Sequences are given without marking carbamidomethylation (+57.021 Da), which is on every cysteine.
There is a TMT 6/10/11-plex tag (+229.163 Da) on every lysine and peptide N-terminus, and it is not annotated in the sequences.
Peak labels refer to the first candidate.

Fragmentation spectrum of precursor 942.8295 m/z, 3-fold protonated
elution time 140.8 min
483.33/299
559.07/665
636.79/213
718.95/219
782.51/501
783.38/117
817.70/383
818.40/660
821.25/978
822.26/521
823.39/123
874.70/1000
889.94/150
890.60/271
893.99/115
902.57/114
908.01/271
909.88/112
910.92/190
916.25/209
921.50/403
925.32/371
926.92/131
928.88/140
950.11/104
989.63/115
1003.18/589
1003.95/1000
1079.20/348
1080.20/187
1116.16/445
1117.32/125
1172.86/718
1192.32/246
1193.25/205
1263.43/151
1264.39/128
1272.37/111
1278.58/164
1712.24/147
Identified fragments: 821.25 is y7, 950.11 is y8, 1079.20 is y9, 1192.32 is y10, 1263.43 is y11, 559.07 is b8²⁺, 1272.37 is b10, 636.79 is b10²⁺, 782.51 is b12²⁺, 817.70 is b13²⁺, 874.70 is b14²⁺, 1003.95 is b16²⁺, 1172.86 is b19²⁺, 1278.58 is b21²⁺, 1116.16 is b18²⁺ or b8, 822.26 is y7 M+1, 1080.20 is y9 M+1, 1193.25 is y10 M+1, 1264.39 is y11 M+1
Suggested sequence: RVPANYADGVYQALEEPQLPNPR [90%]
Modified residues: only the fixed ones; Molecular formula: C123[13C]4H197N34[15N]O38; Error: +0.1 ppm; Matched intensity: 62%; Bonds covered: 9 of 22; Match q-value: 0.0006; Protein: Dual oxidase 2 (DUOX2, Q9NRD8); Position in protein: 60-82; Protein's organism: Homo sapiens; Precursor neutral mass: 2825.467 Da

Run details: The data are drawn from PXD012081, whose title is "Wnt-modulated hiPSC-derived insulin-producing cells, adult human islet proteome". The sample under study is from Homo sapiens. Sample details: run type: fraction series; material: hiPSC-derived pancreatic endocrine cells and adult pancreatic islets (mixed in TMT pool); extract: basic pH reversed-phase peptide fraction. The peptides result from digestion with trypsin. Mass spectrometer: Orbitrap Fusion. Fragmentation method: CID. Fragment tolerance: 0.5 m/z.